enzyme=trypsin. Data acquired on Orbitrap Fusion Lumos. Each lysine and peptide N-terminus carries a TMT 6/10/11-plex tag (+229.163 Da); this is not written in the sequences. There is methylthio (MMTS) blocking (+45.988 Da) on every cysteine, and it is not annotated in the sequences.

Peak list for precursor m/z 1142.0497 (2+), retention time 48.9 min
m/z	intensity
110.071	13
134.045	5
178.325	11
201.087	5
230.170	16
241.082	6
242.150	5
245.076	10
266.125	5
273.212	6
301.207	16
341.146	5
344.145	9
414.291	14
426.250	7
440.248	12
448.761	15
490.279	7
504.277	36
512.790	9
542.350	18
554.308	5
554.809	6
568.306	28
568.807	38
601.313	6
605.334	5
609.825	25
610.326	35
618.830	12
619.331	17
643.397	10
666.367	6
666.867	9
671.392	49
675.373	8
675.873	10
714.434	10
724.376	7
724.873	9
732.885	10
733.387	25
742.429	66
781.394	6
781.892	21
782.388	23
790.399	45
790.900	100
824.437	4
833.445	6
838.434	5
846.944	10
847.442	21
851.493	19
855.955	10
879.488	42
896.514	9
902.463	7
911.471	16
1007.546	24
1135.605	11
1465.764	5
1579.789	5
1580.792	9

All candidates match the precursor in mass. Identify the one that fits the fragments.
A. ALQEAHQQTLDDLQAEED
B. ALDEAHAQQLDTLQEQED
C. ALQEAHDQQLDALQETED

A fits best. Matching b and y ions: 15 for A, 3 for B and 7 for C.

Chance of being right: 99%
Ions assigned: 742.43 b5+, 671.39 b4+, 790.40 b12++, 879.49 b6+, 610.33 b9-H2O++ isotope, 609.83 b9-H2O++, 1007.55 b7+, 782.39 b12-NH3++ isotope, 781.89 b12-NH3++, 851.49 a6+, 542.35 b3+, 619.33 b9++ isotope, 301.21 b1+, 230.17 whole tag, 414.29 b2+, 110.07 H immonium, 618.83 b9++, 1135.61 b8+, 732.89 b11++, 643.40 a4+, 245.08 y2-H2O+, 675.87 b10++ isotope, 846.94 b13++, 714.43 a5+, 666.87 b10-H2O++ isotope, 1580.79 b12+ isotope, 724.87 b11-NH3++ isotope, 344.15 int(LDD), 675.37 b10++, 902.46 b14-NH3++, 724.38 b11-NH3++, 273.21 a1+, 666.37 b10-H2O++, 781.39 b12-H2O++, 1579.79 b12+, 266.13 int(HQ), 201.09 int(EA), 134.05 y1+, 242.15 int(LQ), 838.43 b13-NH3++